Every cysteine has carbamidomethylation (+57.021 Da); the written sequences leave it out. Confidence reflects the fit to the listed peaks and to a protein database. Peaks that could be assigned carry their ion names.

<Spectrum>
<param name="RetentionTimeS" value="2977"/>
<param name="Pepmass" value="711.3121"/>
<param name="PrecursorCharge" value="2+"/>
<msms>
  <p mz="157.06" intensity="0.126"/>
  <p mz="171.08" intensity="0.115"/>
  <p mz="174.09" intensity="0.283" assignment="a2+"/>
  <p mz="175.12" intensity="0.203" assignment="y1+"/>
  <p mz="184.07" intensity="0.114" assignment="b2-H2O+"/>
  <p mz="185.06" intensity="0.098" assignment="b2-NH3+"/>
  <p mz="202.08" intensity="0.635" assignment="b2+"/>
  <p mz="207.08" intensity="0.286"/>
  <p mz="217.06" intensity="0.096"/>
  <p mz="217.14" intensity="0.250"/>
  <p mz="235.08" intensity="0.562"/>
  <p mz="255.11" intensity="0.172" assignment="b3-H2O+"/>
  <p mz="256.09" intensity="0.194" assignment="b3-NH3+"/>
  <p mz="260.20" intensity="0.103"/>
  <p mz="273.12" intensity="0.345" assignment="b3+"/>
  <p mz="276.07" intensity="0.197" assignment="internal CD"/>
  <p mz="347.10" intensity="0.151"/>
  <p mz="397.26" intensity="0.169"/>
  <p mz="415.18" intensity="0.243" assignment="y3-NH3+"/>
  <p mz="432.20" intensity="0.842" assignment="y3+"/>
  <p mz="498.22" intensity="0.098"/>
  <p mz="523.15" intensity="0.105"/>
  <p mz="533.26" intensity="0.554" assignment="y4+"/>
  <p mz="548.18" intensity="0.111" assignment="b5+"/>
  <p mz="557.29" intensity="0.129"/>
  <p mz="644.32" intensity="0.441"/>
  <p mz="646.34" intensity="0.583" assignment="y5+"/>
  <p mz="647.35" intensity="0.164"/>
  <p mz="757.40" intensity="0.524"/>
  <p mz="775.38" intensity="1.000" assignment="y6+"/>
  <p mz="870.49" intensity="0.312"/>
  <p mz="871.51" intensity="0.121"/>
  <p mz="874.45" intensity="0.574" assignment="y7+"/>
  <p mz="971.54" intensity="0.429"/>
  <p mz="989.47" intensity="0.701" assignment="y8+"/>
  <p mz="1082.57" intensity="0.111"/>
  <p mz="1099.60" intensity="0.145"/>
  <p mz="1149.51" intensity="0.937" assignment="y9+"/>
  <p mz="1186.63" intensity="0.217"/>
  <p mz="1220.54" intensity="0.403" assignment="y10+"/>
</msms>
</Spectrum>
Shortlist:
1. NSACDVELTPCR (secure)
Mods: only the fixed ones
Precursor mass error: +1.5 ppm
Intensity explained: 64%
Residues whose order the peaks leave open: N1-S2, P10-C11
Likely interfering peptide: M[Oxidation]SSQTLLSCHLK (2+), giving 235.08: b2+ | 260.20: y2+ | 397.26: y3+ | 557.29: y4+ | 644.32: y5+ | 757.40: y6+ | 870.49: y7+ | 971.54: y8+ | 1099.60: y9+ | 1186.63: y10+

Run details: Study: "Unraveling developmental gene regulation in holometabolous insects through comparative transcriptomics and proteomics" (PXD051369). The origin of the sample is Bombyx mori. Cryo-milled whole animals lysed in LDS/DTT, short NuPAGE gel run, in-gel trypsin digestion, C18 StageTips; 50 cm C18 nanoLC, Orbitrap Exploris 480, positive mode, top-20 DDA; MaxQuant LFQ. Sample details: material: whole animal; time: pupa, day 3 post-pupation; stage: pupa. Proteolytic enzyme: trypsin. Fragmentation: HCD; instrument: Orbitrap Exploris 480.